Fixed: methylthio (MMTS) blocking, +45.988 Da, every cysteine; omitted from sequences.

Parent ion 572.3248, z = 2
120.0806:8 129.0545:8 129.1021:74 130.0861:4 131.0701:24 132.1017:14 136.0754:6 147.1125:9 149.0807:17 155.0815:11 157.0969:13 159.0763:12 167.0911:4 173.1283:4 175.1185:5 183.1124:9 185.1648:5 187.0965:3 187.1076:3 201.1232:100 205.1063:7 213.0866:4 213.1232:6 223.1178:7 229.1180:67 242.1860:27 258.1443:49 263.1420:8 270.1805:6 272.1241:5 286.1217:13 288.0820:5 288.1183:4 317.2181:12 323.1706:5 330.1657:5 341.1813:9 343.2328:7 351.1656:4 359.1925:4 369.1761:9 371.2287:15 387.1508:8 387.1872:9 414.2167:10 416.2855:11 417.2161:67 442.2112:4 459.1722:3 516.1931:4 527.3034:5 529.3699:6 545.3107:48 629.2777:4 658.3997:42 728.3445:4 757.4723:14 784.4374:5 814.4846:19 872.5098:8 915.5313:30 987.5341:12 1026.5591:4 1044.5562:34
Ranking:
1. VETGVIKPGML [0.99]
Mods: none
Chemical formula: C51H90N12O15S
Calculated monoisotopic mass: 1142.6369 Da
Precursor mass error: -1.6 ppm
Matched intensity: 69%
Cleavages seen: 8 of 10
Observed mass: 1142.635 Da
What each peak is:
129.1021 internal GV-CO
132.1017 y1
155.0815 internal PG
157.0969 internal GV
159.0763 internal TG
201.1232 a2
229.1180 b2
242.1860 internal IK
258.1443 internal TGV
263.1420 y2
270.1805 internal GVI
286.1217 internal PGM
288.1183 internal ETG
330.1657 b3
359.1925 a4
369.1761 b4-H2O
371.2287 internal TGVI
387.1872 b4
414.2167 internal KPGM
417.2161 y4
545.3107 y5
658.3997 y6
814.4846 y8
915.5313 y9
1026.5591 y10-H2O

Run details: Sample organism: Marchantia polymorpha. Proteins were cut into peptides with trypsin. Instrument and fragmentation method: Orbitrap Exploris 480, HCD.